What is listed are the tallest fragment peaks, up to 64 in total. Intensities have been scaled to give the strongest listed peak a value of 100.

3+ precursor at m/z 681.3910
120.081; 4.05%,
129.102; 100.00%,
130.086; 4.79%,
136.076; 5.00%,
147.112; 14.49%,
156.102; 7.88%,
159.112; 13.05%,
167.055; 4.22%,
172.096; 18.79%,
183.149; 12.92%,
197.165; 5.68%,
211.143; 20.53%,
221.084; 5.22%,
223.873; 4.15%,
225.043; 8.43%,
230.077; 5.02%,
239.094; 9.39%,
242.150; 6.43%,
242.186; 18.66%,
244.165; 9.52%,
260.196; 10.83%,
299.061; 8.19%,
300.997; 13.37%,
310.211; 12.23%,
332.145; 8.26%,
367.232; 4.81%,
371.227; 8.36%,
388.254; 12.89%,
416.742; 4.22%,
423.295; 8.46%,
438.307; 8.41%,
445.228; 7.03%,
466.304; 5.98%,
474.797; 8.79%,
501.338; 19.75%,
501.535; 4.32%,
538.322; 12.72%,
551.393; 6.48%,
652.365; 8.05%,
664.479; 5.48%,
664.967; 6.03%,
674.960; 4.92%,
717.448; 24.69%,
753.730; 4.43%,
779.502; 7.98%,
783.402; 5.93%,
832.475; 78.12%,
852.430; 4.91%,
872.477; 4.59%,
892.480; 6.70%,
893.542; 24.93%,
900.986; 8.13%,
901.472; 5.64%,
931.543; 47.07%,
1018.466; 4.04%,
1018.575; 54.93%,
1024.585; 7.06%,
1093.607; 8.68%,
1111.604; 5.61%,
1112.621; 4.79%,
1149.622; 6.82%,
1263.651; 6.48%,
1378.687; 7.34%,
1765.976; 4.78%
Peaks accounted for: 129.102 y1-H2O; 130.086 y1-NH3; 147.112 y1; 242.186 b2; 260.196 y2; 310.211 int PLV; 371.227 y3-NH3; 388.254 y3; 423.295 int PLVL; 438.307 int KPLV; 501.338 y4; 538.322 int PLVLD; 551.393 b5; 652.365 int PLVLDN; 664.479 b6; 779.502 b7; 892.480 y15-NH3(2+); 893.542 b8; 900.986 y15(2+); 1149.622 y9; 1263.651 y10; 1378.687 y11
Interpretation: IKPLVLDNM[Oxidation]SVDK[Lactyl]LQLK
Reliability: medium

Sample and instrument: In terms of species, the sample is from Frankliniella sp. BIOUG14947-G11. The peptides result from digestion with trypsin. MS/MS on Q Exactive HF, fragmentation by HCD.